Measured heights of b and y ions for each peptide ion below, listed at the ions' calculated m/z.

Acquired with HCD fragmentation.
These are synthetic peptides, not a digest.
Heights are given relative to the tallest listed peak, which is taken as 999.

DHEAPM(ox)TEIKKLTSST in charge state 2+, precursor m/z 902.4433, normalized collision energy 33
peak(207.0975, 30) (y2)
peak(253.0931, 959) (b2)
peak(382.1357, 999) (b3)
peak(395.1772, 20) (y4)
peak(453.1729, 649) (b4)
peak(550.2256, 20) (b5)
peak(627.8341, 20) (y11²⁺)
peak(636.3563, 110) (y6)
peak(648.8163, 40) (b11²⁺)
peak(676.3605, 50) (y12²⁺)
peak(697.2610, 20) (b6)
peak(705.3583, 50) (b12²⁺)
peak(755.8821, 50) (b13²⁺)
peak(764.4512, 110) (y7)
peak(776.4004, 40) (y14²⁺)
peak(799.3981, 30) (b14²⁺)
peak(842.9142, 30) (b15²⁺)
peak(844.9298, 80) (y15²⁺)
peak(877.5353, 50) (y8)
peak(927.3513, 50) (b8)
peak(1040.4353, 70) (b9)
peak(1351.7137, 150) (y12)
peak(1422.7509, 40) (y13)

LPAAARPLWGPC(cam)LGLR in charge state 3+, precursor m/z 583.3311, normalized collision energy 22
peak(211.1441, 125) (b2)
peak(698.3875, 187) (y12²⁺)
peak(733.9061, 250) (y13²⁺)
peak(769.4246, 999) (y14²⁺)
peak(817.9510, 312) (y15²⁺)

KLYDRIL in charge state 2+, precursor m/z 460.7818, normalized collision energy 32
peak(132.1019, 10) (y1)
peak(242.1863, 40) (b2)
peak(338.6925, 20) (b5²⁺)
peak(395.2345, 10) (b6²⁺)
peak(401.2871, 150) (y3)
peak(516.3140, 110) (y4)
peak(520.2766, 20) (b4)
peak(676.3777, 10) (b5)
peak(679.3774, 999) (y5)
peak(792.4614, 769) (y6)

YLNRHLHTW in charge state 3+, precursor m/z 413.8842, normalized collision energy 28
peak(205.0972, 500) (y1)
peak(277.1547, 60) (b2)
peak(306.1448, 410) (y2)
peak(342.6824, 80) (b5²⁺)
peak(399.2245, 80) (b6²⁺)
peak(443.2037, 110) (y3)
peak(467.7539, 440) (b7²⁺)
peak(482.2490, 649) (y7²⁺)
peak(518.2778, 210) (b8²⁺)
peak(538.7911, 999) (y8²⁺)
peak(547.2987, 60) (b4)
peak(556.2878, 60) (y4)
peak(684.3576, 160) (b5)
peak(693.3467, 40) (y5)
peak(797.4417, 440) (b6)

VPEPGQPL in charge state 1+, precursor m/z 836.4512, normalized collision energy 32
peak(132.1019, 40) (y1)
peak(197.1284, 120) (b2)
peak(229.1547, 450) (y2)
peak(326.1711, 220) (b3)
peak(357.2133, 40) (y3)
peak(423.2238, 30) (b4)
peak(480.2453, 60) (b5)
peak(511.2875, 999) (y5)
peak(608.3038, 849) (b6)
peak(640.3301, 40) (y6)
peak(705.3566, 30) (b7)
peak(737.3828, 190) (y7)

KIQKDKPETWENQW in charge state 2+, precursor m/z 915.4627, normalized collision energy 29
peak(205.0972, 120) (y1)
peak(242.1863, 70) (b2)
peak(333.1557, 200) (y2)
peak(370.2449, 190) (b3)
peak(447.1987, 160) (y3)
peak(498.3398, 180) (b4)
peak(534.8060, 20) (b9²⁺)
peak(576.2413, 50) (y4)
peak(613.3668, 260) (b5)
peak(627.8457, 90) (b10²⁺)
peak(692.3670, 240) (b11²⁺)
peak(741.4617, 430) (b6)
peak(749.3884, 450) (b12²⁺)
peak(762.3206, 60) (y5)
peak(794.8732, 100) (y12²⁺)
peak(813.4177, 999) (b13²⁺)
peak(838.5145, 20) (b7)
peak(851.4152, 60) (y13²⁺)
peak(863.3682, 30) (y6)
peak(967.5571, 120) (b8)
peak(1068.6047, 120) (b9)
peak(1089.4636, 210) (y8)
peak(1217.5586, 80) (y9)
peak(1254.6841, 140) (b10)
peak(1332.5854, 50) (y10)
peak(1383.7267, 100) (b11)
peak(1460.6804, 10) (y11)
peak(1497.7697, 20) (b12)

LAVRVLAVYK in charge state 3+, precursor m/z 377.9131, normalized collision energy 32
peak(147.1128, 999) (y1)
peak(185.1284, 170) (b2)
peak(220.6526, 40) (b4²⁺)
peak(270.1868, 30) (b5²⁺)
peak(284.1969, 50) (b3)
peak(310.1761, 899) (y2)
peak(409.2445, 120) (y3)
peak(424.7713, 30) (y7²⁺)
peak(440.2980, 130) (b4)
peak(474.3055, 260) (y8²⁺)
peak(480.2816, 110) (y4)
peak(509.8240, 539) (y9²⁺)
peak(539.3664, 490) (b5)
peak(593.3657, 70) (y5)
peak(652.4504, 30) (b6)
peak(692.4341, 30) (y6)
peak(723.4875, 70) (b7)
peak(822.5560, 20) (b8)

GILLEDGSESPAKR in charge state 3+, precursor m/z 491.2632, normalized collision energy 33
peak(171.1128, 529) (b2)
peak(175.1190, 220) (y1)
peak(236.1555, 40) (y4²⁺)
peak(279.6715, 70) (y5²⁺)
peak(284.1969, 420) (b3)
peak(303.2139, 40) (y2)
peak(344.1928, 30) (y6²⁺)
peak(374.2510, 50) (y3)
peak(387.7089, 80) (y7²⁺)
peak(397.2809, 20) (b4)
peak(416.2196, 460) (y8²⁺)
peak(471.3038, 539) (y4)
peak(473.7331, 589) (y9²⁺)
peak(538.2543, 999) (y10²⁺)
peak(558.3358, 629) (y5)
peak(594.7964, 969) (y11²⁺)
peak(651.3384, 579) (y12²⁺)
peak(687.3784, 290) (y6)
peak(774.4105, 170) (y7)
peak(831.4319, 490) (y8)
peak(946.4589, 679) (y9)
peak(1075.5015, 450) (y10)
peak(1188.5854, 30) (y11)

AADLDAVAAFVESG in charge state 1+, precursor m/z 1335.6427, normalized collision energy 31
peak(258.1085, 400) (b3)
peak(371.1925, 240) (b4)
peak(486.2195, 589) (b5)
peak(557.2566, 999) (b6)
peak(656.3250, 879) (b7)
peak(727.3621, 799) (b8)
peak(798.3992, 619) (b9)
peak(945.4677, 220) (b10)